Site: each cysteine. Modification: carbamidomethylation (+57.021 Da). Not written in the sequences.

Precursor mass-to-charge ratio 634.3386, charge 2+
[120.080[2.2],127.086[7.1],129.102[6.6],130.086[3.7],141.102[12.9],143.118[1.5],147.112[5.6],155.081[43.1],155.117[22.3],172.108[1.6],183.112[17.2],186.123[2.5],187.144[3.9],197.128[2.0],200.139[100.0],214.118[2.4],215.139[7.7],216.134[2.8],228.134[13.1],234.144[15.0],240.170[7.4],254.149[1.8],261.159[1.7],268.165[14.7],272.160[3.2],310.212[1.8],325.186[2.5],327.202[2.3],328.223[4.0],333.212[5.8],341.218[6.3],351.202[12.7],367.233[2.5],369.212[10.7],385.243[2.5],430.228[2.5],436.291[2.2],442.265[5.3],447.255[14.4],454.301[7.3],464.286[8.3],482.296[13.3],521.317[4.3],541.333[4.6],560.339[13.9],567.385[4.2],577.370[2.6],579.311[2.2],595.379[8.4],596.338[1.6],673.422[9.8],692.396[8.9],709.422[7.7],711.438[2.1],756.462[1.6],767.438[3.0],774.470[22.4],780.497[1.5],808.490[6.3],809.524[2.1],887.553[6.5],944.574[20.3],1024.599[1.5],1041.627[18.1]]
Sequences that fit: unidentified

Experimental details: Source species: Homo sapiens. The proteins had been digested by trypsin. Instrument: Q Exactive HF; fragmentation: HCD.